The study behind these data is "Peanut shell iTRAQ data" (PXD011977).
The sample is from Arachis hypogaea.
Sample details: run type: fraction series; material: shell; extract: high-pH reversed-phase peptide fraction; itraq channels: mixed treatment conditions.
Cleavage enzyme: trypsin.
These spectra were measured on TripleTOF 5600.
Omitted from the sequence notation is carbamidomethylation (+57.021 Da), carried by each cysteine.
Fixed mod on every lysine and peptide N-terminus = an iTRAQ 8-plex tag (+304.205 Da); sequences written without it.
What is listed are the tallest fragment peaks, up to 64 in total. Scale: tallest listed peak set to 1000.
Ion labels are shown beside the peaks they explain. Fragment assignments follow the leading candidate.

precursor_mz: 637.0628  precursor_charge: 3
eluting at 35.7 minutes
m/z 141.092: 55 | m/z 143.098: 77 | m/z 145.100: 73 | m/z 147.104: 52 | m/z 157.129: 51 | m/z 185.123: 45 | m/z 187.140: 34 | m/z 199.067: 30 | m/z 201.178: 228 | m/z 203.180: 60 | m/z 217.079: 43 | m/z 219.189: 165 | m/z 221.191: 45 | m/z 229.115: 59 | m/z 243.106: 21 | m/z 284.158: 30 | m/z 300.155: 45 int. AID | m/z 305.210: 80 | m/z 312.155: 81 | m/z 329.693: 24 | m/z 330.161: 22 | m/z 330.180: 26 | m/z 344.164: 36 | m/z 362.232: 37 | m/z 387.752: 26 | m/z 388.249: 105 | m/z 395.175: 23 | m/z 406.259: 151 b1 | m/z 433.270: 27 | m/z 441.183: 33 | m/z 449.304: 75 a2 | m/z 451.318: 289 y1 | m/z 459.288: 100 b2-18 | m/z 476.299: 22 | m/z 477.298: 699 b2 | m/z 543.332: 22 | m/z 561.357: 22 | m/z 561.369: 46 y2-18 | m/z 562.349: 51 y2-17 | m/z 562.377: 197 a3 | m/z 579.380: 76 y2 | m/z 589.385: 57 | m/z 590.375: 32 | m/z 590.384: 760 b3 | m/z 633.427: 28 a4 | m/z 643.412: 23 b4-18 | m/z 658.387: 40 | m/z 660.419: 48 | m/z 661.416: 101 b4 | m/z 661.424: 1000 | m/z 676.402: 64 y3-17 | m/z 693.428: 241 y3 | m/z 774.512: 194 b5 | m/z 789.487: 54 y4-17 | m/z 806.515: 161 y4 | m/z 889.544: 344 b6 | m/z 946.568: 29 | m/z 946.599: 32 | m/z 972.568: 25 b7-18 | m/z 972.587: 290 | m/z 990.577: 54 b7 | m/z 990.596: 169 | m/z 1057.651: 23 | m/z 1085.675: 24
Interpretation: TAIAIDTILNQK (almost certain, 99%)
PTMs: only the fixed ones
Monoisotopic mass: 1908.1505 Da
Matched intensity: 53%
Residues the ladder does not order: none